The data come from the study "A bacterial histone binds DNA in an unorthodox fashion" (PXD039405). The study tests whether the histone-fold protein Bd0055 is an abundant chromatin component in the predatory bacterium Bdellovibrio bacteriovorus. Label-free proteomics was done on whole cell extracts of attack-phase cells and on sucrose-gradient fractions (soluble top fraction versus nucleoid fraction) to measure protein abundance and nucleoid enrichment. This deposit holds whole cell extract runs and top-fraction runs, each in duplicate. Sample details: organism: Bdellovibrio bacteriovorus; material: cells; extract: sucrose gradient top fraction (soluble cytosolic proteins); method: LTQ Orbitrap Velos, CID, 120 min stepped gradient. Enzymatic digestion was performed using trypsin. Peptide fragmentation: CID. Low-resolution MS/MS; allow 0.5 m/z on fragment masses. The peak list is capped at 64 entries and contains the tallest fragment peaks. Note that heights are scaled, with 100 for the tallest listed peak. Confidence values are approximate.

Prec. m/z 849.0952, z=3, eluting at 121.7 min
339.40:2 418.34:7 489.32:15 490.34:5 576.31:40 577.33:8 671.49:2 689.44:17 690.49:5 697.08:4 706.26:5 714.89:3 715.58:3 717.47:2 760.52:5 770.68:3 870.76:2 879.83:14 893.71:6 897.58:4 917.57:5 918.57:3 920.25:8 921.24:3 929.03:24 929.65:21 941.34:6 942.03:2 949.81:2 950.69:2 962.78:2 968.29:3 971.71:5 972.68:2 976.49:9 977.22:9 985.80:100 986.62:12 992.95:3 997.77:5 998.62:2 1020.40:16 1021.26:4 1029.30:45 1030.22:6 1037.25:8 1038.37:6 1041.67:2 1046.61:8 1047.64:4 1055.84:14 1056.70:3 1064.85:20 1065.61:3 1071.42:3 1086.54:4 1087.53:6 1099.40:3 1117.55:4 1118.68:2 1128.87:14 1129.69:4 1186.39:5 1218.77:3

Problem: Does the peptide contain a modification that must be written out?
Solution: None.

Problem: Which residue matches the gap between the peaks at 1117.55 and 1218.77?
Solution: Delta = 101.22; match: threonine (T) (residue mass 101.05).

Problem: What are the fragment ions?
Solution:
y3	418.34
y4	489.32
y4 iso1	490.34
y5	576.31
y5 iso1	577.33
y6-H2O	671.49
y6	689.44
y6 iso1	690.49
b13++	714.89
b6	760.52
b16++	879.83
y17++	893.71
y8	917.57
y8 iso1	918.57
b17++	929.03
b18-H2O++	976.49
b18++	985.80
b19-H2O++ or b19-NH3++	1020.40
b19++	1029.30
b9	1041.67
y9	1046.61
y9 iso1	1047.64
b20-H2O++	1055.84
b20++	1064.85
y10	1117.55
y10 iso1	1118.68
b21++	1128.87
y11	1218.77

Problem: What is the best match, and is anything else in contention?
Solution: NHTFLFAPLQGTTAEEVLSAQDR (near certain, 99%)

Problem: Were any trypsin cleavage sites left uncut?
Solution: The peptide contains none.

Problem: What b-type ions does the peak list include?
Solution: b6, b9, b13, b16, b17, b18, b19, b20 and b21.

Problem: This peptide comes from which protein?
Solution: Thiol-disulfide oxidoreductase (yuxK, Q6ML07, Bdellovibrio bacteriovorus), residues 34 to 56.

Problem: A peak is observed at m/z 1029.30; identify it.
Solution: At m/z 1029.30 the ion is b19++, which denotes the first 19 residues (NHTFLFAPLQGTTAEEVLS), charge 2+.